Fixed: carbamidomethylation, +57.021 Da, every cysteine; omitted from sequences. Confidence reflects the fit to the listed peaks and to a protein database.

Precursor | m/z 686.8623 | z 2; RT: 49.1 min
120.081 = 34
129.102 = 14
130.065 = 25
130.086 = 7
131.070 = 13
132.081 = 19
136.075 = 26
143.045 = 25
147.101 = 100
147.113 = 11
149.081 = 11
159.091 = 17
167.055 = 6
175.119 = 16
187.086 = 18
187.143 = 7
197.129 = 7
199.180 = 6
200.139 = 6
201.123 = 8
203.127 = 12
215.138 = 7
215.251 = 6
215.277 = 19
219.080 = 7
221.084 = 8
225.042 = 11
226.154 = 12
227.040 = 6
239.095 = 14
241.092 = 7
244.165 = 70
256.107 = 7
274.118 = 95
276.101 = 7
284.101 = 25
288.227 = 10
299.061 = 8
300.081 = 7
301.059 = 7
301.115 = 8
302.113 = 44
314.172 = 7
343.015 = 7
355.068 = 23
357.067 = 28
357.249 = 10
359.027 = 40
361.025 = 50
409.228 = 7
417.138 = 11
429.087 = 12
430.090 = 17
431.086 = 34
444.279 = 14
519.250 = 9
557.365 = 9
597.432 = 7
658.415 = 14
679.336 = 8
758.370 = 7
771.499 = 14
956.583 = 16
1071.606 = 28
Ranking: {"DWDGQLTLSLPK": "confident, 99%"}
Molecular formula: C62H97N15O20
Error: +4.8 ppm
Cleavages seen: 9 of 11
Observed mass: 1371.710 Da
Peptide ends: one end was not made by the enzyme
Stretches of unproven order: D1-W2, G4-Q5
Explained peaks:
y1 147.113
y2 244.165
y3 357.249
y4 444.279
y5 557.365
y6 658.415
y7 771.499
y9 956.583
y10 1071.606
b2 302.113
b3 417.138
y1-H2O 129.102
y1-NH3 130.086
y2-H2O 226.154
b2-H2O 284.101
a2 274.118
int DGQ 301.115
Imm-W 159.091

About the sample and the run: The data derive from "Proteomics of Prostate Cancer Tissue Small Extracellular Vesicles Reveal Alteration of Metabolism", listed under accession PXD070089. The sample derives from Mus musculus. sEVs isolated by ultracentrifugation with an iodixanol cushion; urea lysis, reduction and alkylation, acetone precipitation, trypsin digestion, C18 desalting; label-free LC-MS/MS on a Q Exactive HF. The enzyme used for digestion was trypsin. Data were collected with HCD fragmentation on Q Exactive HF.